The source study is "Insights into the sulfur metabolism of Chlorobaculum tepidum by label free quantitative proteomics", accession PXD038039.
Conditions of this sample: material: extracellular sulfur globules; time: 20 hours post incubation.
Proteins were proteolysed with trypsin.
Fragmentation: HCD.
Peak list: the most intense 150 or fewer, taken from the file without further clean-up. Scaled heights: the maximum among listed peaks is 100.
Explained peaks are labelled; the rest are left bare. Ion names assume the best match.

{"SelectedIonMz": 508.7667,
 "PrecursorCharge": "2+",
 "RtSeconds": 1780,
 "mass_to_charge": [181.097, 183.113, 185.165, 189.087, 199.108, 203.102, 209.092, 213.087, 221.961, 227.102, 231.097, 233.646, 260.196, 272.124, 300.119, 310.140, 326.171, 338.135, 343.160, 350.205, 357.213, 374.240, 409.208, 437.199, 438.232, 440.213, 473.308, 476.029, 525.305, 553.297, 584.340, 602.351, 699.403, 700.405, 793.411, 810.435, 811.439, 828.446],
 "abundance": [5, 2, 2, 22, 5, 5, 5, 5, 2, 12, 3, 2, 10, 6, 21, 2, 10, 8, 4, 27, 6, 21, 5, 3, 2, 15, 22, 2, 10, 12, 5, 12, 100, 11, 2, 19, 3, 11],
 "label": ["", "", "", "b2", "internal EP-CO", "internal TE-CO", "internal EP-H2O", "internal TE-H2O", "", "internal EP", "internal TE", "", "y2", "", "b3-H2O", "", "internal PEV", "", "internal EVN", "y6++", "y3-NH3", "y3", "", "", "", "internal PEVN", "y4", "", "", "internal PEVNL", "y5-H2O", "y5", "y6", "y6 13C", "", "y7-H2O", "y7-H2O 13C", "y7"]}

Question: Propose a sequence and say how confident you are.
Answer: STEPEVNLK (prob. 0.99)